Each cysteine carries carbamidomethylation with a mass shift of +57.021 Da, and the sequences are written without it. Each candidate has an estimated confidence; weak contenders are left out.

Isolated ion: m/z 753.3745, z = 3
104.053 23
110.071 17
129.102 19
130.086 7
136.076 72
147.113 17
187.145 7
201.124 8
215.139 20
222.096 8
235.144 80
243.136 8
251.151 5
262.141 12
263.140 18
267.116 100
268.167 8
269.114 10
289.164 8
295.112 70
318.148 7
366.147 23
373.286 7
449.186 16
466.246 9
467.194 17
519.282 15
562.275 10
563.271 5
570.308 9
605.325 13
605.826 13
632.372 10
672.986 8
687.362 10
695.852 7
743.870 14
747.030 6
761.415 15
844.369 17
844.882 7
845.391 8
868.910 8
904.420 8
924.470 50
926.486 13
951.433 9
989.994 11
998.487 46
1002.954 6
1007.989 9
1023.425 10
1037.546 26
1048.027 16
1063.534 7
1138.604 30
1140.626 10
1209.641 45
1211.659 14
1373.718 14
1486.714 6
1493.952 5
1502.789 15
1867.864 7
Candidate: (carb)-DKDPQKMYATIYELKEDK (fairly confident)
Molecular formula: C99H156N24O34S; Theoretical neutral mass: 2257.0936 Da; Mass error: +3.5 ppm; Cleavages seen: 9 of 17; Source protein: Neutrophil gelatinase-associated lipocalin (LCN2, P80188); Protein positions: 65-82; Taxon: Homo sapiens; Measured neutral mass: 2257.102 Da; Order not shown by the fragments: D1-Y8, K15-E16
Explained peaks: 104.053 (M immonium), 129.102 (y1-H2O), 130.086 (y1-NH3), 136.076 (Y immonium), 147.113 (y1), 262.141 (y2), 366.147 (int(MYA)), 519.282 (y4), 605.325 (y10^2+), 605.826 (y10^2+ M+1), 632.372 (y5), 743.870 (y12-NH3^2+), 761.415 (y6), 924.470 (y7), 989.994 (b16-H2O^2+), 1037.546 (y8), 1138.604 (y9), 1209.641 (y10), 1486.714 (y12-NH3)

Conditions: The biological source of the sample is Homo sapiens. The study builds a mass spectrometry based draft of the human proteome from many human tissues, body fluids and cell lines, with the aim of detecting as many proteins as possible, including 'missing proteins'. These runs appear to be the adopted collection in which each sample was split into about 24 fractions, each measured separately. Fragmentation used: HCD.